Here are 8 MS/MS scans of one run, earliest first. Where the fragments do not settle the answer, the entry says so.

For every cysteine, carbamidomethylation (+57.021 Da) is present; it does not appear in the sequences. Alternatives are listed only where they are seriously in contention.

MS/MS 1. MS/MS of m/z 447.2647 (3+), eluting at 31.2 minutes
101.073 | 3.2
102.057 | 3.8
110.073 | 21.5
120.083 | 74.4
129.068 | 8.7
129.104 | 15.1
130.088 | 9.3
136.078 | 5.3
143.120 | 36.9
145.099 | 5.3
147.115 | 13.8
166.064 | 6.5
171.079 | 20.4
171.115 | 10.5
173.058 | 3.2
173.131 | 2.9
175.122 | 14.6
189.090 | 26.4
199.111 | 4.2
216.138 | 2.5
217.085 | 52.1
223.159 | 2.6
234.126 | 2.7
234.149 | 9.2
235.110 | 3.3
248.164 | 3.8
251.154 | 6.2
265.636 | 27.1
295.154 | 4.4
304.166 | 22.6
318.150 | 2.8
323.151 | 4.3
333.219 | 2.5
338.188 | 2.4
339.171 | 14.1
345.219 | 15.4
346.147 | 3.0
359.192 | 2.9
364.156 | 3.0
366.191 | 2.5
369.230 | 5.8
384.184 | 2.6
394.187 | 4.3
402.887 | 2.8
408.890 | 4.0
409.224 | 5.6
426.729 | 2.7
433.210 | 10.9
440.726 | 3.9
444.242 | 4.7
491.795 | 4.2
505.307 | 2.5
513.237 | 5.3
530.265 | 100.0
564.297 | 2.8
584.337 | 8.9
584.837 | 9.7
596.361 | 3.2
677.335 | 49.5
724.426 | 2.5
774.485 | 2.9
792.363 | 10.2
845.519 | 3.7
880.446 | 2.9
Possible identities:
1) AVGGAHAAVVTAVSK picked at isotope +2 (confidence 95%)
PTMs: none
Chemical formula: C58H100N18O18
From protein: Alcohol dehydrogenase (adhP, A0A2R7ZZ46)
Protein positions: 228-242
Measured neutral mass: 1338.772 Da (M+2 peak)
Identified fragments:
a2: 143.120
Imm-H: 110.073
y1-H2O: 129.104
y1: 147.115
b2: 171.115
y13++ isotope: 584.837
y1-NH3: 130.088
y2: 234.149
y13++: 584.337
y10++: 491.795
y9: 845.519
y8: 774.485
b7: 564.297
y5: 505.307
y2-H2O: 216.138
y3: 333.219
b5-H2O: 338.188

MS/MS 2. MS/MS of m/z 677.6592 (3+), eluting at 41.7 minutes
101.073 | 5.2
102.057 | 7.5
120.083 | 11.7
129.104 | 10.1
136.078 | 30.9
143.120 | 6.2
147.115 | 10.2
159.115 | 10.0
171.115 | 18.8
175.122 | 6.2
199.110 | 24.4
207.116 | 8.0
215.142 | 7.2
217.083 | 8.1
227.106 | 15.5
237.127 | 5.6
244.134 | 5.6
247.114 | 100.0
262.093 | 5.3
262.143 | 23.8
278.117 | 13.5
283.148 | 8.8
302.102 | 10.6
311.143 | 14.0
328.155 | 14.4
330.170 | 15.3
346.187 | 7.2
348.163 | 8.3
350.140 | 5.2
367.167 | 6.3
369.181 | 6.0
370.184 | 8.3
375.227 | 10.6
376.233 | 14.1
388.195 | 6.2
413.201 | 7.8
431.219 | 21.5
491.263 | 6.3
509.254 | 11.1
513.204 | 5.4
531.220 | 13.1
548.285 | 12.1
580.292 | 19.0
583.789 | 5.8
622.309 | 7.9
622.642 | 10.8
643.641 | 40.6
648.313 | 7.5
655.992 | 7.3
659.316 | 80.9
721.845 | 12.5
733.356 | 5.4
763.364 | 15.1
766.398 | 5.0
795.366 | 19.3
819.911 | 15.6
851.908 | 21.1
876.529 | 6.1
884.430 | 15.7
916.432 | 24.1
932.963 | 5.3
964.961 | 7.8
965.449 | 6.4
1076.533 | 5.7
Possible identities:
1) TPEIM(+15.99)FERDESVAYGNR picked at isotope +1 (confidence 99%)
PTMs: oxidation on M5
Chemical formula: C86H132N24O31S
From protein: Ribosome-binding factor A (rbfA, A0A2R8A0H9)
Protein positions: 88-104
Measured neutral mass: 2029.956 Da (M+1 peak)
Identified fragments:
y16+++: 643.641
Imm-Y: 136.078
b2: 199.110
y15++: 916.432
y14++: 851.908
y13++: 795.366
y5: 580.292
a2: 171.115
y15-CH4SO++: 884.430
y14-CH4SO++: 819.911
y13-CH4SO++: 763.364
b3: 328.155
y12++: 721.845
Imm-F: 120.083
y4: 509.254
y16++: 964.961
y11++: 648.313
Imm-E: 102.057
parent-CH4SO+++: 655.992
y3: 346.187
y1: 175.122
y10++: 583.789
y16-CH4SO++: 932.963
y7: 766.398

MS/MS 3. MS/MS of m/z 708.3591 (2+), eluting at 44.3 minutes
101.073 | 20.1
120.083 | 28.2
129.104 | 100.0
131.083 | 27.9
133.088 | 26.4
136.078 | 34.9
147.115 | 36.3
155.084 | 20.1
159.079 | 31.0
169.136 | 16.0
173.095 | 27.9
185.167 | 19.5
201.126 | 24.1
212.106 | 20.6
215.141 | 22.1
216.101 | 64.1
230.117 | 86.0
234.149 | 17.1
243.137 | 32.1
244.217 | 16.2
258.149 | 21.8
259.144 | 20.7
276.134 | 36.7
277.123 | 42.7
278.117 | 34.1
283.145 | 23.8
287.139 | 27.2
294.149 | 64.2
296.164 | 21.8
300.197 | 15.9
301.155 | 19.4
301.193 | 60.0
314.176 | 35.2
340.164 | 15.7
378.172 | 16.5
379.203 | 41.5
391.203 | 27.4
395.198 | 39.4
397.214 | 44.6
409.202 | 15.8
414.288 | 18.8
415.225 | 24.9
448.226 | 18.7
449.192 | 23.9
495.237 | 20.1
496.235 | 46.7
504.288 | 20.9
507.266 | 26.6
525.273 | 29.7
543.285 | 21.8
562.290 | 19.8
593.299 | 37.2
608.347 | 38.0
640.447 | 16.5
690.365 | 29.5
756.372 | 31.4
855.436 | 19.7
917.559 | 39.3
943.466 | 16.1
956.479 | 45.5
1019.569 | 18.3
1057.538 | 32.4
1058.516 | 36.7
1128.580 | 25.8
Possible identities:
1) SAGAATTVYMDISK picked at isotope +1 (confidence 99%)
PTMs: none
Chemical formula: C60H99N15O22S
Measured neutral mass: 1414.704 Da (M+1 peak)
Identified fragments:
y1-H2O: 129.104
b3: 216.101
y8: 956.479
y5: 593.299
y1: 147.115
Imm-Y: 136.078
y9: 1057.538
y6: 756.372
b2: 159.079
a2: 131.083
b4: 287.139
y10: 1128.580
a4: 259.144
int(TVYM): 495.237
y7: 855.436
int(GAAT): 301.155
y2: 234.149
b5-H2O: 340.164

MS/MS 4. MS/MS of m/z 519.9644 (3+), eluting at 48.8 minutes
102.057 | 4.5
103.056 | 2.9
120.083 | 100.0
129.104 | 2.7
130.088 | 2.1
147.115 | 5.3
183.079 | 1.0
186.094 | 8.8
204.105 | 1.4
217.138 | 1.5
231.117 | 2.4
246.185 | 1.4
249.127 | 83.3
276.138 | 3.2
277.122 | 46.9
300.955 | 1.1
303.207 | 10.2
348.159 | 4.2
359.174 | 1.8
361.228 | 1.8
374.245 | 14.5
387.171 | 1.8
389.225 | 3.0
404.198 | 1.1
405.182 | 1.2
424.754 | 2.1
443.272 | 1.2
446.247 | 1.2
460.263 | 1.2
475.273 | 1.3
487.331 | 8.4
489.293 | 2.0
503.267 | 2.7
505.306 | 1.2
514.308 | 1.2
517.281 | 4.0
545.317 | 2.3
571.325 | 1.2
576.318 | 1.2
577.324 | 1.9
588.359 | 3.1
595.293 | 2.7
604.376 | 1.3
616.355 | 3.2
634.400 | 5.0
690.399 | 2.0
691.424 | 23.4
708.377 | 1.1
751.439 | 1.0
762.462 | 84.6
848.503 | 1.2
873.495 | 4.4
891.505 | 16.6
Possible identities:
1) IHTDGALPFVTVASK picked at isotope +2 (confidence 90%)
PTMs: none
Chemical formula: C71H114N18O21
From protein: LssY-like C-terminal domain-containing protein (CKN69_09985, A0A5F0MTJ7)
Protein positions: 234-248
Measured neutral mass: 1556.871 Da (M+2 peak)
Identified fragments:
Imm-F: 120.083
y1: 147.115
b10-H2O++: 517.281
b6: 595.293
y1-H2O: 129.104
y1-NH3: 130.088
y8++: 424.754
y6: 604.376
y5: 505.306
y8: 848.503
b7: 708.377
y7: 751.439

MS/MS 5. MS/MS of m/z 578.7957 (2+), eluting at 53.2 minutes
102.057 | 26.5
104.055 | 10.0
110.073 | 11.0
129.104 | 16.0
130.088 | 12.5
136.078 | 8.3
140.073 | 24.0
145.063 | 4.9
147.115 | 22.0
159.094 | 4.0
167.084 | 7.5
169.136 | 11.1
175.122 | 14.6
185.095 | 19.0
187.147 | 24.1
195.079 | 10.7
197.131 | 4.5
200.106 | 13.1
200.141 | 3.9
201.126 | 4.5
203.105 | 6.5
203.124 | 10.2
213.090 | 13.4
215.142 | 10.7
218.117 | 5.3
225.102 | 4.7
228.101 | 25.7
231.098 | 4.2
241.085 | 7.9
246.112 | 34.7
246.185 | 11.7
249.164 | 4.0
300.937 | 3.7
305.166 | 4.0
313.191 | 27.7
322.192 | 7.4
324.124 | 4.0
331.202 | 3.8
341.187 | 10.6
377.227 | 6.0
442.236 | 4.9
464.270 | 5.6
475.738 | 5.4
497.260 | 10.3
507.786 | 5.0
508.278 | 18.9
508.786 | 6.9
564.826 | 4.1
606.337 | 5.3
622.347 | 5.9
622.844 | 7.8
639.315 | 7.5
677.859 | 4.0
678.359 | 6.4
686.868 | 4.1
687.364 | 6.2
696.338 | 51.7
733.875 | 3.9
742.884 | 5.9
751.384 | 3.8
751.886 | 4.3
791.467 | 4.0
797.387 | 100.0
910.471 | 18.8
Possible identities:
1) SGTITGMWFR picked at isotope +1 (confidence 99%)
PTMs: none
Chemical formula: C52H78N14O14S
From protein: Deoxyribodipyrimidine photo-lyase (CKN69_08580, A0A7Z8CZ13)
Protein positions: 2-11
Measured neutral mass: 1155.577 Da (M+1 peak)
Identified fragments:
y6: 797.387
y5: 696.338
b3: 246.112
b3-H2O: 228.101
int(TI-CO): 187.147
y3: 508.278
y7: 910.471
y1: 175.122
int(TI): 215.142
b4-H2O: 341.187
y8-H2O++: 497.260
Imm-M: 104.055
y4: 639.315
y2: 322.192
a3: 218.117
b2: 145.063
b5-H2O: 442.236
int(TI-H2O): 197.131
y2-NH3: 305.166
Imm-W: 159.094

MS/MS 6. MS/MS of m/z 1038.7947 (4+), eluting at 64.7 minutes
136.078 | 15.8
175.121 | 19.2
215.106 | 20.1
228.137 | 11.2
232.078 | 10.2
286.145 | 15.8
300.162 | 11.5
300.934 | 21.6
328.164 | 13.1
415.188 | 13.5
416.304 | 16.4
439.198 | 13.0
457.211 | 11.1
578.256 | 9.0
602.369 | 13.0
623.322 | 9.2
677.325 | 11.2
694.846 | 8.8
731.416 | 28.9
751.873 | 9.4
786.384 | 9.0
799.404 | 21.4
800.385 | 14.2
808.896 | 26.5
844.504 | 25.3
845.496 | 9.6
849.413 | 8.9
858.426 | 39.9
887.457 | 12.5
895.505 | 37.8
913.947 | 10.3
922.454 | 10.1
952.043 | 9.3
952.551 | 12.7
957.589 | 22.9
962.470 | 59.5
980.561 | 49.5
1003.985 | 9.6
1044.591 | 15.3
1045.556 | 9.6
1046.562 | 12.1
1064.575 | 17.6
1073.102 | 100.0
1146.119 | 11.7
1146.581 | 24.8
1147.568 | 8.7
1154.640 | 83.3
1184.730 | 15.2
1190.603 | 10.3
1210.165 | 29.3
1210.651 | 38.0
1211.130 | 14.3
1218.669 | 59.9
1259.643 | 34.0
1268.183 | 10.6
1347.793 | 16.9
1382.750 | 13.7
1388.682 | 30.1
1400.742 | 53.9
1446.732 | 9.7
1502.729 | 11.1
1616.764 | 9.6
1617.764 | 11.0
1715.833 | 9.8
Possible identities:
1) VDAELDRYPSIEGGNVQYGQGLSQNLYNLLIEADKIR picked at isotope +1 (confidence 99%)
PTMs: none
Chemical formula: C182H288N50O61
From protein: Chaperone protein ClpB (clpB, A0A5F0MCG8)
Protein positions: 63-99
Measured neutral mass: 4151.150 Da (M+1 peak)
Identified fragments:
y19++: 1073.102
y20++: 1154.640
y21++: 1218.669
b8: 962.470
y17++: 980.561
b16++: 858.426
y15++: 895.505
b11: 1259.643
b12: 1388.682
y21-NH3++: 1210.165
y6: 731.416
b15++: 808.896
y7: 844.504
y8: 957.589
b7: 799.404
b2: 215.106
y1: 175.121
y19-NH3++: 1064.575
y11: 1347.793
y3: 416.304
b3: 286.145
Imm-Y: 136.078
y18++: 1044.591
y10: 1184.730
b15-NH3++: 800.385
b4: 415.188
int(GGNV): 328.164
y5: 602.369
y16++ isotope: 952.551
y20-NH3++: 1146.119
int(VQ): 228.137
b14: 1502.729
b15 isotope: 1617.764
y22++: 1268.183
b17-NH3++: 913.947
b17++: 922.454
b16: 1715.833
b15: 1616.764
b18++: 1003.985
b14++: 751.873
y16++: 952.043
b16-H2O++: 849.413
b12++: 694.846

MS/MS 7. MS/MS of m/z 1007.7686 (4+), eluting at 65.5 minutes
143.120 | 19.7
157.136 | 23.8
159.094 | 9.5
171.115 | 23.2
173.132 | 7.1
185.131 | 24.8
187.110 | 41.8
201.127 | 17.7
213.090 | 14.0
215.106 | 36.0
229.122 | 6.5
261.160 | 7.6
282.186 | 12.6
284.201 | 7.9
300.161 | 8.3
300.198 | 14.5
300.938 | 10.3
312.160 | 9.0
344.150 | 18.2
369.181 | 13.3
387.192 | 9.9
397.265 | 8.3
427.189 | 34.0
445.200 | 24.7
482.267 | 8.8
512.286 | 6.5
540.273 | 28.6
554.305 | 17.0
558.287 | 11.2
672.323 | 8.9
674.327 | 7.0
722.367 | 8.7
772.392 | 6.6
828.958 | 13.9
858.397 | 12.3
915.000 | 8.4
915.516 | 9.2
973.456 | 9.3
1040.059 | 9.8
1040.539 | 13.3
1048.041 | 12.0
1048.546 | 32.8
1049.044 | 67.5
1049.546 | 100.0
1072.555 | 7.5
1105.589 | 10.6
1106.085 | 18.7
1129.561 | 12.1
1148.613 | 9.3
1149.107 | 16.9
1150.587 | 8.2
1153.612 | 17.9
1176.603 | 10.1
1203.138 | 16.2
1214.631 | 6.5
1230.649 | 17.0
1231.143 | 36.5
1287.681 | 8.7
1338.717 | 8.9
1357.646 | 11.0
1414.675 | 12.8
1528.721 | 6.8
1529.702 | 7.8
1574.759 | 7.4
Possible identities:
1) AVESLGEEEAQVFDAHLMVLSDPELIGSIESNIKDNK picked at isotope +1 (confidence 60%)
Measured neutral mass: 4027.045 Da (M+1 peak)
Identified fragments:
b2: 171.115
a2: 143.120
y15++: 828.958
b4-H2O: 369.181
y32+++: 1176.603
b4: 387.192
b5-H2O: 482.267
b3: 300.161
y2: 261.160

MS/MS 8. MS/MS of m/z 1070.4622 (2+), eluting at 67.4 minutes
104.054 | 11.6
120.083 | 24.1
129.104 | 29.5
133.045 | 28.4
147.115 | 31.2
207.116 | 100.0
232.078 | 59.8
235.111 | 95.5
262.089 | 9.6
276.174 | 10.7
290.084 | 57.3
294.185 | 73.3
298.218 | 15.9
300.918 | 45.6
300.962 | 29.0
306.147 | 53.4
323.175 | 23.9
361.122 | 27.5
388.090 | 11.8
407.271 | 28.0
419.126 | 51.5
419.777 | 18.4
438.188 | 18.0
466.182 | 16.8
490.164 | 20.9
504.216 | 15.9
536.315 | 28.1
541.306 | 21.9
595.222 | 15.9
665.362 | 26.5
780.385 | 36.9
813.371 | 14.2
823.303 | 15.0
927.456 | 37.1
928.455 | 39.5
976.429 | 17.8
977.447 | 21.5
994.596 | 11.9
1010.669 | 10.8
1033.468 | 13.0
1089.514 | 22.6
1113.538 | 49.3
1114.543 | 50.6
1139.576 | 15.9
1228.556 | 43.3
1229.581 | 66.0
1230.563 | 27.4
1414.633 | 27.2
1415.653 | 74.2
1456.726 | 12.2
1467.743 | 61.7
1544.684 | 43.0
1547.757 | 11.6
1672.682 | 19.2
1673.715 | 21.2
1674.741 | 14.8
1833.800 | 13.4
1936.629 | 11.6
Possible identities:
1) SFACEEWDWFDEEIFK picked at isotope +2 (confidence 99%)
PTMs: only the fixed ones
Chemical formula: C100H128N20O31S
Measured neutral mass: 2138.910 Da (M+2 peak)
Identified fragments:
a2: 207.116
b2: 235.111
y2: 294.185
b3: 306.147
int(CEE): 419.126
y8 isotope: 1114.543
y8: 1113.538
y9: 1228.556
y7 isotope: 928.455
y7: 927.456
y6: 780.385
y1: 147.115
y1-H2O: 129.104
Imm-C(cam): 133.045
y4: 536.315
y3: 407.271
int(ACE): 361.122
y10: 1414.633
y5: 665.362
Imm-F: 120.083
int(ACEE): 490.164
a4: 438.188
b4: 466.182
b5: 595.222
y2-H2O: 276.174

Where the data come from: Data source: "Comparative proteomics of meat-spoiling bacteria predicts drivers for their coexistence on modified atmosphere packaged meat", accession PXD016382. Experimental condition: material: bacterial cells; medium: meat simulation medium; time: exponential growth phase. The protease used was trypsin. Note that the data were acquired on Q Exactive HF-X with HCD fragmentation.